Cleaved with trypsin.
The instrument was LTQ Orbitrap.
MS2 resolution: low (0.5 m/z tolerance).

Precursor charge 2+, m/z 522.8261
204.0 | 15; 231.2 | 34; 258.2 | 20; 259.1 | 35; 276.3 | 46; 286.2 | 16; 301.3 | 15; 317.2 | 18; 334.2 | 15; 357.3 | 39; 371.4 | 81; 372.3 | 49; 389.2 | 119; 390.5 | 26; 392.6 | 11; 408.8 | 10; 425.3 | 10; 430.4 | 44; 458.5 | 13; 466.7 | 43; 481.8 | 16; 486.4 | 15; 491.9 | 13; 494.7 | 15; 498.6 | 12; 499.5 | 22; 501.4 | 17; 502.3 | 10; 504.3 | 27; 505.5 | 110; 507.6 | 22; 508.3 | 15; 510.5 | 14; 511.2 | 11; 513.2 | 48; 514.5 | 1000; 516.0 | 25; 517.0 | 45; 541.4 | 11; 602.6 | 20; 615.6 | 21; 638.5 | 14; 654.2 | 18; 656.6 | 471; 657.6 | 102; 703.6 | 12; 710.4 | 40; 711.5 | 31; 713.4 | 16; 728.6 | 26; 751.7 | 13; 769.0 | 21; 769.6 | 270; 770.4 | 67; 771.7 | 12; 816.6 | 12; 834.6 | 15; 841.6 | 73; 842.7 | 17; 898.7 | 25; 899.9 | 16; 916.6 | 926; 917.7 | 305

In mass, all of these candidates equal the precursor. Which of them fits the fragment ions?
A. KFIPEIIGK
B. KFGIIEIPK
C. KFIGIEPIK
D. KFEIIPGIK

Candidate A: KFIPEIIGK.

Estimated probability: 0.99
Peak annotations: b2-H2O at 258.2; b2-NH3 at 259.1; b2 at 276.3; b3-H2O at 371.4; b3 at 389.2; y4 at 430.4; y6 at 656.6; y6 13C at 657.6; b6 at 728.6; y7 at 769.6; y7 13C at 770.4; b7 at 841.6; b7 13C at 842.7; y8 at 916.6; y8 13C at 917.7